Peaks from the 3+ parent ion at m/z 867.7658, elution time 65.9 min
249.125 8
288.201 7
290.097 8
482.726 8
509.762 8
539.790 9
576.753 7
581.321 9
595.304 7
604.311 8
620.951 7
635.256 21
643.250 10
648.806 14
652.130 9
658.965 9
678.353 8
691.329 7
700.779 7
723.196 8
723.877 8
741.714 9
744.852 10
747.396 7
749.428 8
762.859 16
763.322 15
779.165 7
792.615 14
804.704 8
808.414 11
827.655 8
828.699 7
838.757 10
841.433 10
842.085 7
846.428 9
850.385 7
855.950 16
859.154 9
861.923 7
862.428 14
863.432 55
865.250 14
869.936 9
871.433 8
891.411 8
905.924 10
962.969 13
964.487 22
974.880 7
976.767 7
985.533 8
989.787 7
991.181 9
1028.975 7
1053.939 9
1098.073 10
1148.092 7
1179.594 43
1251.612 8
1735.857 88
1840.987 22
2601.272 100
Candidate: VM(+15.99)C(+57.02)DLQKPPPNVELTGQGFDALR
Confidence: very strong
Modified residues: oxidation on M2 and carbamidomethylation on C3
Theoretical neutral mass: 2600.2727 Da
Precursor error: +1.1 ppm
Backbone bonds with an ion: 11 of 22
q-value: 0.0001
Measured neutral mass: 2600.276 Da
Assignments: 288.201 = y2, 595.304 = y11-NH3^2+, 604.311 = y5-NH3, 635.256 = b5, 648.806 = b11^2+, 678.353 = y6, 762.859 = b13^2+, 763.322 = b6, 846.428 = precursor-CH4SO^3+, 855.950 = y16^2+, 863.432 = y8, 869.936 = b15^2+, 891.411 = b7, 964.487 = y9, 1098.073 = y20^2+, 1251.612 = y22^2+, 2601.272 = precursor

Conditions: Cleavage enzyme: trypsin. Instrument for these spectra: timsTOF Pro.